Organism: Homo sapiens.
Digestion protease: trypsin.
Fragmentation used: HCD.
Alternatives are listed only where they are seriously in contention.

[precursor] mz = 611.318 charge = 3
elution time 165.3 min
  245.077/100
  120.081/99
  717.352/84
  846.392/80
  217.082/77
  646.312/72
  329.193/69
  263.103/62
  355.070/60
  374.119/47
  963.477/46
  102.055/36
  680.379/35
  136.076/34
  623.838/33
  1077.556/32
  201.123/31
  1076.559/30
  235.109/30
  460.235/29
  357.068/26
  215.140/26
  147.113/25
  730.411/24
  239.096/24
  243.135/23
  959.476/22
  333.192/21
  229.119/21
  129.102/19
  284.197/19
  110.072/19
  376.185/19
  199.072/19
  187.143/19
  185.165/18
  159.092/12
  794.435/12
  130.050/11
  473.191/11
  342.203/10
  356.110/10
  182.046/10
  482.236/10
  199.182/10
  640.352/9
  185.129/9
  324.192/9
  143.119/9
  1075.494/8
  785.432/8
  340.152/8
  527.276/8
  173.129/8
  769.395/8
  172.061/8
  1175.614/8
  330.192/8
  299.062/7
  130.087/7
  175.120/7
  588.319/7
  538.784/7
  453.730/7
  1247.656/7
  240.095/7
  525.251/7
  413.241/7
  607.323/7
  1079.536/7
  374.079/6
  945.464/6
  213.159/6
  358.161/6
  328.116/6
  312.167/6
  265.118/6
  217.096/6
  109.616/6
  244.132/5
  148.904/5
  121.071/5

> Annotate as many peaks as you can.
m/z 147.11: y1 +K
m/z 333.19: y2 +W
m/z 527.28: y4 +GH
m/z 640.35: y5 +L
m/z 769.40: y6 +E
m/z 453.73: y7++ +H
m/z 963.48: y8 +G
m/z 482.24: y8++
m/z 1076.56: y9 +L
m/z 538.78: y9++
m/z 1175.61: y10 +V
m/z 588.32: y10++
m/z 623.84: y11++ +A
m/z 680.38: y12++ +L
m/z 794.44: y14++ +EV
m/z 245.08: b2 +N(deam)E
m/z 374.12: b3 +E
m/z 473.19: b4 +V
m/z 129.10: y1-H2O
m/z 130.09: y1-NH3
m/z 312.17: y5-NH3++
m/z 945.46: y8-H2O
m/z 785.43: y14-H2O++
m/z 356.11: b3-H2O
m/z 217.08: a2
m/z 284.20: int. VLA
m/z 324.19: int. EVL-H2O
m/z 340.15: int. EEV-H2O
m/z 342.20: int. EVL
m/z 358.16: int. EEV
m/z 413.24: int. EVLA
m/z 102.06: imm(E)
m/z 110.07: imm(H)
m/z 159.09: imm(W)
m/z 1077.56: y9 isotope

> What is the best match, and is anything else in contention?
N(deam)EEVLAVLGHELGHWK
How sure: 99%